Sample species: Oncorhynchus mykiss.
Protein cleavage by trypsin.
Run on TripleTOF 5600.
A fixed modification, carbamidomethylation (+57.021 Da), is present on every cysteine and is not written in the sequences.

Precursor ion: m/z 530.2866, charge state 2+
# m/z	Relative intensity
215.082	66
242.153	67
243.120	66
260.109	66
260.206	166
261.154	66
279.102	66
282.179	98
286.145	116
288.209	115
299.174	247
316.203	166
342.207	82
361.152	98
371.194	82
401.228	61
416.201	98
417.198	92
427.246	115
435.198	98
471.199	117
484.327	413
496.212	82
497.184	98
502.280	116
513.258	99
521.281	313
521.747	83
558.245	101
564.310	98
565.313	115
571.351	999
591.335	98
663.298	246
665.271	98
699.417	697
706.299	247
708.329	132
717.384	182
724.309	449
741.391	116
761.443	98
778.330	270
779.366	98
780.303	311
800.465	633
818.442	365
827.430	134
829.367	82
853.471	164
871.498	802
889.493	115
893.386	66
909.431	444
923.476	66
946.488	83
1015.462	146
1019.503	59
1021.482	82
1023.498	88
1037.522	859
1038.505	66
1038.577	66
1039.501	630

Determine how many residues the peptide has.
Peptide length = 10 residues.

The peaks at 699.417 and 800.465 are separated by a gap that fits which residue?
A gap of 101.048 fits threonine (T), residue mass 101.048.

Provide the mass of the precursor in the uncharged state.
Neutral mass = 2 × (m/z − 1.00728) = 1058.559 Da.

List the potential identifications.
{"GMATQSPVLR": "very high"}

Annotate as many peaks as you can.
y2 (288.209), y4 (484.327), y5 (571.351), y6 (699.417), y7 (800.465), y8 (871.498), b3 (260.109), b4 (361.152), y8-H2O++ (427.246), b5-H2O (471.199), b6-H2O (558.245), precursor-H2O++ (521.281)

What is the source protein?
Polypyrimidine tract-binding protein 1 (LOC110527371, A0A8C7LQI5), residues 193 to 202 (not unique: other genes encoding it, 2).

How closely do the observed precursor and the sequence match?
The error is +4.1 ppm relative to the theoretical m/z of 530.2844.

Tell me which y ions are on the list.
y2, y4, y5, y6, y7 and y8.

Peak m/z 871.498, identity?
Ion: y8. m/z: 871.498. Corresponds to the last 8 residues (ATQSPVLR), charge 1+.